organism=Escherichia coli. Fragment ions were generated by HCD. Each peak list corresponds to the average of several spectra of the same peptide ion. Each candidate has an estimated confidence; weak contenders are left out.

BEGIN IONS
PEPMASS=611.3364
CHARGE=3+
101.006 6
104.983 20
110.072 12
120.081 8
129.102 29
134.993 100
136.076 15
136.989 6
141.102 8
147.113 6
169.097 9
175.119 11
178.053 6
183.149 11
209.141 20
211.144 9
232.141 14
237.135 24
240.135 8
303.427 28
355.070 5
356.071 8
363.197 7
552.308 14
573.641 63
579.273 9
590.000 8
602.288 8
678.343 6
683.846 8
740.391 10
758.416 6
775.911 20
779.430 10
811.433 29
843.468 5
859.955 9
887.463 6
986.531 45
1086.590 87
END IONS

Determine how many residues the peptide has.
Its length is 17 residues.

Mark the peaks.
| m/z | ion |
|---|---|
| 175.119 | y(1) +R |
| 363.197 | y(3) +ST |
| 579.273 | y(5) +TD |
| 678.343 | y(6) +V |
| 683.846 | y(12)(2+) |
| 740.391 | y(13)(2+) +L |
| 775.911 | y(14)(2+) +A |
| 811.433 | y(15)(2+) +A |
| 859.955 | y(16)(2+) +P |
| 573.641 | y(16)(3+) |
| 211.144 | b(2) +LP |
| 779.430 | y(15)-CH4SO(2+) |
| 183.149 | a(2) |
| 590.000 | precursor-CH4SO(3+) |

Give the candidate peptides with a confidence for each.
LPAALEKVGM[Oxidation]KVTDSTR
Conf.: 99%